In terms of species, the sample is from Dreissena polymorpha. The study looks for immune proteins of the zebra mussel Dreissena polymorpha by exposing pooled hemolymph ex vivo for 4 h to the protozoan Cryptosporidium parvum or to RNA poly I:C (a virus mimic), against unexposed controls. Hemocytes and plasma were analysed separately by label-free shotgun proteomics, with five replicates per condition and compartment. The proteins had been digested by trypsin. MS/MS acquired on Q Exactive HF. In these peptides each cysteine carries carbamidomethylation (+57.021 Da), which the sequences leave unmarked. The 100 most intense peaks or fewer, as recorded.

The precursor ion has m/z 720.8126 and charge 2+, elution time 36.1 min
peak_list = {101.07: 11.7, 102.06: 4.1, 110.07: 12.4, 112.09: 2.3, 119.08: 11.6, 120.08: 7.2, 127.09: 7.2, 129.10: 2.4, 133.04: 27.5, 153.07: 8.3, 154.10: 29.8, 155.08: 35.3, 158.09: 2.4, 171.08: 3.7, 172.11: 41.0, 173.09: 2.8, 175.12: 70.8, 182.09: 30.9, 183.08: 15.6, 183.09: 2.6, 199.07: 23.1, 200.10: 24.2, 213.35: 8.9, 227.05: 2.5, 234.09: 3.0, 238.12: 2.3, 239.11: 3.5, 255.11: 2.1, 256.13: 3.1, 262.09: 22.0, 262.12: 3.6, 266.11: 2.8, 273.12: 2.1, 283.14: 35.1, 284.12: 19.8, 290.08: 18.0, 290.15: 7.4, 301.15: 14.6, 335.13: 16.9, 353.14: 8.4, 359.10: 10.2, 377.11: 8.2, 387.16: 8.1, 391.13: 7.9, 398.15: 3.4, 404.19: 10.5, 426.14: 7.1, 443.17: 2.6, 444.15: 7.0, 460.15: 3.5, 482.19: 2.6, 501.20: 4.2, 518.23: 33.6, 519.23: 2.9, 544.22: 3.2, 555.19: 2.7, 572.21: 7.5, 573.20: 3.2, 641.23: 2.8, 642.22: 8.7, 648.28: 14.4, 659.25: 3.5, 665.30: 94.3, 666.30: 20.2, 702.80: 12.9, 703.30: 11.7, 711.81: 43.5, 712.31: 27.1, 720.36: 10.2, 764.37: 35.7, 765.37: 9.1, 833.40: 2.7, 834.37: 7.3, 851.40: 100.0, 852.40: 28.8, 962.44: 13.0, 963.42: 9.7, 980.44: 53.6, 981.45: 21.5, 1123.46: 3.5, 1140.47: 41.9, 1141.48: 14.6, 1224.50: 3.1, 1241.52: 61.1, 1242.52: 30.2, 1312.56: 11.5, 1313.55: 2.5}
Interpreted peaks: y1 +R (175.12); y2 +D (290.15); y3 +N (404.19); y4 +N (518.23); y5 +F (665.30); y6 +V (764.37); y7 +S (851.40); y8 +E (980.44); y9 +C (1140.47); y10 +T (1241.52); y11 +A (1312.56); b2 +QA (200.10); b3 +T (301.15); y1-NH3 (158.09); y2-NH3 (273.12); y3-NH3 (387.16); y4-NH3 (501.20); y5-NH3 (648.28); y7-NH3 (834.37); y8-H2O (962.44); y8-NH3 (963.42); y10-NH3 (1224.50); b2-H2O (182.09); b2-NH3 (183.08); b3-H2O (283.14); b3-NH3 (284.12); b4-H2O (443.17); b4-NH3 (444.15); b5-H2O (572.21); b5-NH3 (573.20); b6-H2O (659.25); a1 (101.07); a2 (172.11); precursor-H2O²⁺ (711.81); internal-AT-H2O (155.08); internal-AT (173.09); internal-TC-CO (234.09); internal-TC (262.09); internal-FN (262.12); internal-CE (290.08); internal-CES-H2O (359.10); internal-CES (377.11); internal-TCE (391.13); Imm-E (102.06); Imm-R-NH3 (112.09); Imm-F (120.08); Imm-C(cam) (133.04); y4+i (519.23); y5+i (666.30); precursor-H2O²⁺+i (712.31); y6+i (765.37); y7+i (852.40); y8+i (981.45); y9+i (1141.48); y10+i (1242.52)
Best match: QATCESVFNNDR, 99%
Elemental formula: C57H89N19O23S
Calculated monoisotopic mass: 1439.6099 Da
Precursor mass error: +0.5 ppm
Intensity explained: 83%
Organism: Dreissena polymorpha